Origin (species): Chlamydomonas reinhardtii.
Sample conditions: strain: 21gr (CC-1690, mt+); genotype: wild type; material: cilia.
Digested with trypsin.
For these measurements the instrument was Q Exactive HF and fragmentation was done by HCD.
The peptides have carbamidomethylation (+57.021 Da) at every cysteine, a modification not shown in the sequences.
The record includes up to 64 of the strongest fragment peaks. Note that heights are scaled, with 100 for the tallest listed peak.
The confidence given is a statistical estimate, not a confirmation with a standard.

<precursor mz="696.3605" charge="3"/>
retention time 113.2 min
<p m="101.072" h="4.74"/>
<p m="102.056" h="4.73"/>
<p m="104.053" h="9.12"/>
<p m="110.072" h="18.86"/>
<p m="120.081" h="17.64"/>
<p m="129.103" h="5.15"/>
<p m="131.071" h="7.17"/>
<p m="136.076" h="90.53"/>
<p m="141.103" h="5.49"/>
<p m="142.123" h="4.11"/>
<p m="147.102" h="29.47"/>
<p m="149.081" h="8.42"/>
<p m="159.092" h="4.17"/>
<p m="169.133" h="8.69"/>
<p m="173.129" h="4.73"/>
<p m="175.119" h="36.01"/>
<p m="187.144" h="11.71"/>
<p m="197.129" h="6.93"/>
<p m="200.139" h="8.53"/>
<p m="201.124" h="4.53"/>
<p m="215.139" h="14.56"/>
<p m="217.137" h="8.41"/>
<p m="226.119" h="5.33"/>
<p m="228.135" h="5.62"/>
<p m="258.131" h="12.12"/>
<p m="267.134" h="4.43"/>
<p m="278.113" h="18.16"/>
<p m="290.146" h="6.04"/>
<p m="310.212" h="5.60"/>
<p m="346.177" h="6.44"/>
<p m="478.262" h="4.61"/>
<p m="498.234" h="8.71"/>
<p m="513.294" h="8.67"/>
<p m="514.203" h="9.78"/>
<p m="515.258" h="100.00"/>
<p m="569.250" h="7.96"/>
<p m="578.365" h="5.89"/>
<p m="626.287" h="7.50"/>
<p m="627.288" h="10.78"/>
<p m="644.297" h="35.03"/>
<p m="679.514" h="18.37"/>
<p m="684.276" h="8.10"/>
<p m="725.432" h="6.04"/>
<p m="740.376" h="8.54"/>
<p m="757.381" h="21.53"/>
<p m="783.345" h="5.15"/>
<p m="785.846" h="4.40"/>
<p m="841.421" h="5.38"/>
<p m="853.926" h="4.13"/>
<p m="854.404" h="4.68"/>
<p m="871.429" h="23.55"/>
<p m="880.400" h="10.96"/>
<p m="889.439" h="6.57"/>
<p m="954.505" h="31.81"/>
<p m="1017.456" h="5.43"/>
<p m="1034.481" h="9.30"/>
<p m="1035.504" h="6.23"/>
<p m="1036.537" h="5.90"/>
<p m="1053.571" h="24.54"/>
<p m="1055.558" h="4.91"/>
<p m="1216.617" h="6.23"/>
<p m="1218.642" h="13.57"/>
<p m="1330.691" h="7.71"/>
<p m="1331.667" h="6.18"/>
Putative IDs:
1. LTILHFNDVYNIEPQDR - almost certain, 99%
Explained intensity: 70% | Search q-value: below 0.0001 | Protein match: 5'-nucleotidase (CHLRE_03g180450v5, A0A2K3DXP6) | Residues: 81-97 | Residues whose order the peaks leave open: L1-T2, I3-H5, N7-D8, P14-Q15
Labelled peaks:
<p m="101.072" h="4.74"/> (imm. Q)
<p m="102.056" h="4.73"/> (imm. E)
<p m="104.053" h="9.12"/> (n/a)
<p m="110.072" h="18.86"/> (imm. H)
<p m="120.081" h="17.64"/> (imm. F)
<p m="129.103" h="5.15"/> (n/a)
<p m="131.071" h="7.17"/> (n/a)
<p m="136.076" h="90.53"/> (imm. Y)
<p m="141.103" h="5.49"/> (n/a)
<p m="142.123" h="4.11"/> (n/a)
<p m="147.102" h="29.47"/> (n/a)
<p m="149.081" h="8.42"/> (n/a)
<p m="159.092" h="4.17"/> (n/a)
<p m="169.133" h="8.69"/> (n/a)
<p m="173.129" h="4.73"/> (n/a)
<p m="175.119" h="36.01"/> (y1)
<p m="187.144" h="11.71"/> (a2)
<p m="197.129" h="6.93"/> (b2-H2O)
<p m="200.139" h="8.53"/> (int(NI-CO))
<p m="201.124" h="4.53"/> (n/a)
<p m="215.139" h="14.56"/> (b2)
<p m="217.137" h="8.41"/> (n/a)
<p m="226.119" h="5.33"/> (int(PQ))
<p m="228.135" h="5.62"/> (int(NI))
<p m="258.131" h="12.12"/> (y4++)
<p m="267.134" h="4.43"/> (n/a)
<p m="278.113" h="18.16"/> (int(YN))
<p m="290.146" h="6.04"/> (y2)
<p m="310.212" h="5.60"/> (b3-H2O)
<p m="346.177" h="6.44"/> (n/a)
<p m="478.262" h="4.61"/> (n/a)
<p m="498.234" h="8.71"/> (y4-NH3)
<p m="513.294" h="8.67"/> (n/a)
<p m="514.203" h="9.78"/> (int(HFND))
<p m="515.258" h="100.00"/> (y4)
<p m="569.250" h="7.96"/> (n/a)
<p m="578.365" h="5.89"/> (b5)
<p m="626.287" h="7.50"/> (y5-H2O)
<p m="627.288" h="10.78"/> (n/a)
<p m="644.297" h="35.03"/> (y5)
<p m="679.514" h="18.37"/> (n/a)
<p m="684.276" h="8.10"/> (n/a)
<p m="725.432" h="6.04"/> (b6)
<p m="740.376" h="8.54"/> (n/a)
<p m="757.381" h="21.53"/> (y6)
<p m="783.345" h="5.15"/> (n/a)
<p m="785.846" h="4.40"/> (n/a)
<p m="841.421" h="5.38"/> (n/a)
<p m="853.926" h="4.13"/> (n/a)
<p m="854.404" h="4.68"/> (y7-NH3)
<p m="871.429" h="23.55"/> (y7)
<p m="880.400" h="10.96"/> (n/a)
<p m="889.439" h="6.57"/> (n/a)
<p m="954.505" h="31.81"/> (b8)
<p m="1017.456" h="5.43"/> (y8-NH3)
<p m="1034.481" h="9.30"/> (y8)
<p m="1035.504" h="6.23"/> (n/a)
<p m="1036.537" h="5.90"/> (b9-NH3)
<p m="1053.571" h="24.54"/> (b9)
<p m="1055.558" h="4.91"/> (n/a)
<p m="1216.617" h="6.23"/> (b10)
<p m="1218.642" h="13.57"/> (n/a)
<p m="1330.691" h="7.71"/> (b11)
<p m="1331.667" h="6.18"/> (n/a)